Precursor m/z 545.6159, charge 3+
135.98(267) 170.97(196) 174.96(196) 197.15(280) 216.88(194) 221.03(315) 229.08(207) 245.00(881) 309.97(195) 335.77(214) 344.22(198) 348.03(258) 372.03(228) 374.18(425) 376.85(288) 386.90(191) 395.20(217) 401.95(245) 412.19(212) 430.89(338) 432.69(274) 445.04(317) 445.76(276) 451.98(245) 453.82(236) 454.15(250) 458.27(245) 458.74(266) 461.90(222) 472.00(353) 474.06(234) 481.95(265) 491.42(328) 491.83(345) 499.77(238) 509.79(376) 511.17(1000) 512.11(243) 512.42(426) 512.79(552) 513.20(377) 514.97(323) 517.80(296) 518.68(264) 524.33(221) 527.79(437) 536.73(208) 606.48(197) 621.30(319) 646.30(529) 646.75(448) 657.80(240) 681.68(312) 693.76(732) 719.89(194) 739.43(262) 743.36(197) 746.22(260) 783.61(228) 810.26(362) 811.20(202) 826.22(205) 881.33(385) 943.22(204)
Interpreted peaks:
y1: 174.96
y3: 374.18
y4: 511.17
y7: 810.26
y8: 881.33
y12 2+: 646.30
y13 2+: 719.89
y14 3+: 512.79
b2: 197.15
b3: 344.22
y2-NH3: 229.08
y4 isotope: 512.11
y7 isotope: 811.20
Best candidate: VPM[Oxidation]PEALADAIHQAR [almost certain, 99%]
Modifications: oxidation on M3; Molecular formula: C70H115N21O22S; Theoretical neutral mass: 1633.8246 Da; Matched intensity: 24%; Backbone bonds with an ion: 8 of 14; Measured neutral mass: 1633.826 Da; Residues the ladder does not order: P4-L7, D9-I11, Q13-A14

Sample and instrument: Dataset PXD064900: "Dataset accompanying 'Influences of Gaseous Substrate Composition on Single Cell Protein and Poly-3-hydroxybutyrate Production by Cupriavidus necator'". Biological source: Cupriavidus necator H16. The sample: strain: H16 (ATCC 17699); material: cell pellet; medium: defined minimal medium DSM 55 modified. Peptides were generated by digestion with trypsin. Instrument of acquisition: Orbitrap Fusion Lumos. Expect fragment mass errors of up to 0.5 m/z.